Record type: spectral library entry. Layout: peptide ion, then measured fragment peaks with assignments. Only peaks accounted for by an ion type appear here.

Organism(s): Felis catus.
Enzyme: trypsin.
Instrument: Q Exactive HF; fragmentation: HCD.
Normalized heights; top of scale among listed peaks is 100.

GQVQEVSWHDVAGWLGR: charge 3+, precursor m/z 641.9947
101.072 17 imm Q
110.072 62 imm H
129.066 30 int(AG)
158.092 13 a(2)
159.092 39 imm W
169.061 54 b(2)-NH3
175.119 37 y(1)
186.087 100 b(2)
228.135 19 int(QV)
232.141 9 y(2)
240.098 9 int(QE-H2O)
253.093 18 int(HD)
258.109 14 int(QE)
357.178 13 int(VQE)
505.762 29 y(9)++
588.326 17 y(5)
659.364 26 y(6)
758.433 35 y(7)
873.458 42 y(8)
1010.515 27 y(9)
1283.635 14 y(11)
How sure: confident, 99%